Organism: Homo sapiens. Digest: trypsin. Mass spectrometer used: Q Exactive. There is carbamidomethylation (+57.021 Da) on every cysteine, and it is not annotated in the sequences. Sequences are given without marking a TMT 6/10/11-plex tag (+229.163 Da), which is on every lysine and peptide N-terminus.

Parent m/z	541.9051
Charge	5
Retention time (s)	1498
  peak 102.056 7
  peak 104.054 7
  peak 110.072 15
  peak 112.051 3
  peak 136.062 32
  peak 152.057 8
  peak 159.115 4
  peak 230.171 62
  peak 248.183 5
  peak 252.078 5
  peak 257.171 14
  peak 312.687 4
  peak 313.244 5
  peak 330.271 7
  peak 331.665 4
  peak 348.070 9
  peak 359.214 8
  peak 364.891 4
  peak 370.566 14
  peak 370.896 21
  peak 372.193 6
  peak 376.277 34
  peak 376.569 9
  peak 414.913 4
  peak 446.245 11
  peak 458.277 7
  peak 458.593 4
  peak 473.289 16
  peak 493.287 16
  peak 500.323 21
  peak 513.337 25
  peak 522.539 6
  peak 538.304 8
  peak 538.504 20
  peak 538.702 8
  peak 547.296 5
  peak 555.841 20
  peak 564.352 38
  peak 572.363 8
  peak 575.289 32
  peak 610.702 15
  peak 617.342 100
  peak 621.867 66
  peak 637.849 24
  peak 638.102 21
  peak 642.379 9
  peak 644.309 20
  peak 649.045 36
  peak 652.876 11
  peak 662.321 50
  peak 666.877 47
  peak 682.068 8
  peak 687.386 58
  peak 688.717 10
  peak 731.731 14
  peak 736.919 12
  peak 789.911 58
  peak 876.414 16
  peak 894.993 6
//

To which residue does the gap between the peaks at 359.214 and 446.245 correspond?
The distance between the peaks is 87.031, which fits the residue mass of serine (S), 87.032.

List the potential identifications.
ESESVDKVMDQKEHK
Chance of being right: 0.99

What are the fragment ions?
b7^2 (617.342); y6^2 (621.867); cleaved tag (230.171); b10^2 (789.911); y7^2 (687.386); b4 (662.321); b8^2 (666.877); y5^2 (564.352); y10^3 (649.045); y1 (376.277); b3 (575.289); y2 (513.337); y4^2 (500.323); y5-17^2 (555.841); b4-18 (644.309); prec-17^5 (538.504); b6 (876.414); y9^3 (610.702); immonium H (110.072); b13^3 (731.731); y2^2 (257.171); y8^2 (736.919); b2 (446.245); b12^3 (688.717); y5^3 (376.569); y3 (642.379); b1 (359.214); y11^3 (682.068); prec-18^5 (538.304); prec-17^5 isotope (538.702); int(VDK) (572.363); immonium M (104.054); immonium E (102.056); a3 (547.296); y3-18^2 (312.687); y7^3 (458.593); y6^3 (414.913)

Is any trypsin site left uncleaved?
2 altogether: after K7 and K12.